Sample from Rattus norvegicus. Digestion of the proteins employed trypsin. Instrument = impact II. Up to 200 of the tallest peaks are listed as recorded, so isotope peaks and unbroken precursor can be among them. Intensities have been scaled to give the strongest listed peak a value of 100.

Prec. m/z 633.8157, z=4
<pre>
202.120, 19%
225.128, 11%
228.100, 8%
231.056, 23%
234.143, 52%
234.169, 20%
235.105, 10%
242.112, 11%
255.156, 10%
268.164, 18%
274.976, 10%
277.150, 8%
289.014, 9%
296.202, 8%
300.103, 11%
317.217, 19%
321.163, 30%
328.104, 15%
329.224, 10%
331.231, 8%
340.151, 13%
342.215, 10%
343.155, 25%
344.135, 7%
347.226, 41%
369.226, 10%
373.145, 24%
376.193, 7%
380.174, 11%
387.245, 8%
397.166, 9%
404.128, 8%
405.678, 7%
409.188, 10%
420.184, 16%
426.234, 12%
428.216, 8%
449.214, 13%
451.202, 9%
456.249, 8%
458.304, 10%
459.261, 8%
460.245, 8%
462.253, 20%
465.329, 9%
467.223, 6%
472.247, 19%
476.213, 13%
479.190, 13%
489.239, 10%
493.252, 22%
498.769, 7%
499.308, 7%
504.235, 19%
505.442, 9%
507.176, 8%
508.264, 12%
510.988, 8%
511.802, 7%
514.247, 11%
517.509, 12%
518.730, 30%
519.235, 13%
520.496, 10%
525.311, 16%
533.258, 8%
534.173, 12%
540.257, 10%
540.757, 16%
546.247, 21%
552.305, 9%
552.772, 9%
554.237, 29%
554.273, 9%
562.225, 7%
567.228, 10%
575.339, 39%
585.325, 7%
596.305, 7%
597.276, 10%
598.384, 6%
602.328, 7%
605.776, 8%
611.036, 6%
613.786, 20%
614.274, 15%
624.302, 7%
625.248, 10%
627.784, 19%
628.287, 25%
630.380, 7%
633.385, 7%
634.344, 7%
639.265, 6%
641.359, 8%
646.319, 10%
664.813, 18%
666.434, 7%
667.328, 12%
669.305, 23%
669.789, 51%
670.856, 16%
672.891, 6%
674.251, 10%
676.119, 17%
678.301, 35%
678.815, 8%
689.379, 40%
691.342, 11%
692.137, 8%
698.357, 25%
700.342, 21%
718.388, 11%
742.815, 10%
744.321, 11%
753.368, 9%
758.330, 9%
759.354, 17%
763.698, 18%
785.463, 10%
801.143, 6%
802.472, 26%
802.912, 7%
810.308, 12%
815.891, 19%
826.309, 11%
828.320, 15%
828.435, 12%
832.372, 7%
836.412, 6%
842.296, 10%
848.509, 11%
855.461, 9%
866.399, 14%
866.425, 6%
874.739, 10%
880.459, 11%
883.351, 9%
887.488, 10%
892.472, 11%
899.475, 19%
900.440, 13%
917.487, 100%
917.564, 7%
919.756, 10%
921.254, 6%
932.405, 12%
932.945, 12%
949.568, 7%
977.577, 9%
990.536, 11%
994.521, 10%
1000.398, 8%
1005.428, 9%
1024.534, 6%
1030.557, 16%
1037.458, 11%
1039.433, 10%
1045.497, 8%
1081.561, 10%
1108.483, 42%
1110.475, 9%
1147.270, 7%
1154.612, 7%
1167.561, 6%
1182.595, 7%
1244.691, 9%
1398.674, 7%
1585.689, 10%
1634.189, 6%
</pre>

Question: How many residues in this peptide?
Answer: The peptide is 21 residues long.

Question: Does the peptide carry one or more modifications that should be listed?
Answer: Negative.

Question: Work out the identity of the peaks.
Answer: 234.14 y2 | 347.23 y3 | 462.25 y4 | 575.34 y5 | 689.38 y6 | 802.47 y7 | 917.49 y8 | 1030.56 y9 | 493.25 b4 | 759.35 b6 | 380.17 b6²⁺ | 518.73 b8²⁺ | 627.78 b10²⁺ | 678.30 b11²⁺ | 899.48 y8-H2O | 669.31 b11-H2O²⁺ | 669.79 b11-NH3²⁺ | 467.22 int. AFTF | 567.23 int. HHEY | 519.24 b8²⁺ M+1 | 628.29 b10²⁺ M+1

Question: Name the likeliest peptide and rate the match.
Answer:
1. NLQHHEYNAFTFLDLNLDLSK (confidence 99%)

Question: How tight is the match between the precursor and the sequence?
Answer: Calc. m/z 633.8184, error -4.3 ppm.

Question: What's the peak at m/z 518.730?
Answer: The signal at m/z 518.730 corresponds to b8²⁺, namely the first 8 residues (NLQHHEYN), charge 2+.

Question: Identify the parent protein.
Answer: NADH dehydrogenase [ubiquinone] flavoprotein 3, mitochondrial (Ndufv3, Q6PCU8), residues 73 to 93; the same sequence is also encoded elsewhere (other genes: 1).